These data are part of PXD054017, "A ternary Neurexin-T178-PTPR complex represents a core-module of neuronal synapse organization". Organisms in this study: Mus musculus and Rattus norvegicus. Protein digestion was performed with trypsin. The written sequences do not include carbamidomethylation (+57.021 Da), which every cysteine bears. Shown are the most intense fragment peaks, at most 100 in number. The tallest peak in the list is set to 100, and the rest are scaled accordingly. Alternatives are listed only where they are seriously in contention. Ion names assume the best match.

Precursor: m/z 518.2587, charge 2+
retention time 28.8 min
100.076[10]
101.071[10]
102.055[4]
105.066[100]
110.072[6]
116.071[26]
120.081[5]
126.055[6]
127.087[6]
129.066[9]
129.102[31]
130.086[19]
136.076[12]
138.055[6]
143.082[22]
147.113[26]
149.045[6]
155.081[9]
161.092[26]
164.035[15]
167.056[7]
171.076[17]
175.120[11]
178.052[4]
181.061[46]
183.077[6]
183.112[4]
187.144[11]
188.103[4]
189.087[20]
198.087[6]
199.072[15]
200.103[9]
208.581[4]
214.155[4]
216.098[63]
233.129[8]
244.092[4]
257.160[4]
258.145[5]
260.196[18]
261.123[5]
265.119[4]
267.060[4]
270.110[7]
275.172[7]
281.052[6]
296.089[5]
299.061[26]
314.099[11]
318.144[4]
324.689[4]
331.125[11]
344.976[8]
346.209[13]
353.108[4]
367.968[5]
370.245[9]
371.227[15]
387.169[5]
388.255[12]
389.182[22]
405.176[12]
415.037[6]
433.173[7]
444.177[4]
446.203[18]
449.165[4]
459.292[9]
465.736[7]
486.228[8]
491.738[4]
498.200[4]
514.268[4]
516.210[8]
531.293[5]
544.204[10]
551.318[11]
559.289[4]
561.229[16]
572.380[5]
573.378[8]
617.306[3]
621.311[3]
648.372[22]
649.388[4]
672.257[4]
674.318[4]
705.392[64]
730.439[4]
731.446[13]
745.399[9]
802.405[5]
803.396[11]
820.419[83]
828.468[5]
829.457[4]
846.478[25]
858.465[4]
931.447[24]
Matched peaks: 820.419 y7, 705.392 y6, 216.098 b2, 129.102 y1-H2O, 147.113 y1, 931.447 y8-NH3, 389.182 int. PYQ, 648.372 y5, 130.086 y1-NH3, 260.196 y2, 446.203 int. GPYQ, 371.227 y3-NH3, 199.072 b2-NH3, 136.076 imm. Y, 388.255 y3, 314.099 b3-NH3, 803.396 y7-NH3, 551.318 y4, 331.125 b3, 101.071 imm. Q, 370.245 y3-H2O, 465.736 y8-H2O²⁺, 433.173 int. DGPY, 270.110 int. DGP, 198.087 b2-H2O, 802.405 y7-H2O, 318.144 int. GPY, 324.689 y5²⁺, 188.103 a2
Proposed sequence: SQDGPYQIK
Est. probability: 0.99
PTMs: none | Monoisotopic mass: 1034.5033 Da | Share of listed intensity explained: 44% | Precursor neutral mass: 1034.503 Da | Residues whose order the peaks leave open: S1-Q2